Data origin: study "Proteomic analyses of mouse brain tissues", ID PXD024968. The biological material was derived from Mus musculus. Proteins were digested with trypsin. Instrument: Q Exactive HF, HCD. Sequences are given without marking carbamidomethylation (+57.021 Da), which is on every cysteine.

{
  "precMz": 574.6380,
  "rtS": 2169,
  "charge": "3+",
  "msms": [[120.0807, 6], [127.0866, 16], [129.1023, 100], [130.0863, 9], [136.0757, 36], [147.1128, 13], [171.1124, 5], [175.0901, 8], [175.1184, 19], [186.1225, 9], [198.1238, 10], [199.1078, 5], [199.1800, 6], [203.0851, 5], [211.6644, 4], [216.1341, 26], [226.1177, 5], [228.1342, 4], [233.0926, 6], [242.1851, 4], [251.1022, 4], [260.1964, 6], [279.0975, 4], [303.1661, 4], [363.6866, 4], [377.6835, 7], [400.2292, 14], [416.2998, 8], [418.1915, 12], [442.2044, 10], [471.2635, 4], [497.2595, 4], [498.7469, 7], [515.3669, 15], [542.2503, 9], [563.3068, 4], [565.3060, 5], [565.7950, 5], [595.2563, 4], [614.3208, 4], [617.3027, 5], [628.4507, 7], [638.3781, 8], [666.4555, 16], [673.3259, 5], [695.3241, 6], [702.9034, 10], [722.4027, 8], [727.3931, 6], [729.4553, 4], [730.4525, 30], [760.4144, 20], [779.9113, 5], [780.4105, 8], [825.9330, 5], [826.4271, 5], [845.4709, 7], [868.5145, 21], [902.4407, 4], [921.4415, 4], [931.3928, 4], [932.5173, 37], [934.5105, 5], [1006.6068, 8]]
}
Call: YDGGSHVTNYIVLKR - near certain, 99%
PTMs: none | Calculated monoisotopic mass: 1720.8897 Da | Error: +1.5 ppm | Matched intensity: 19% | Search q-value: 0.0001 | Source protein: Titin (Ttn, A2ASS6) | Organism: Mus musculus | Order taken from the database: G3-V7, T8-N9, L13-K14
Annotation:
175.1184 → y1 +R
416.2998 → y3 +LK
515.3669 → y4 +V
628.4507 → y5 +I
1006.6068 → y8 +TNY
722.4027 → y13++
779.9113 → y14++ +D
279.0975 → b2 +YD
931.3928 → b9
251.1022 → a2
136.0757 → imm. Y
780.4105 → y14++ M+1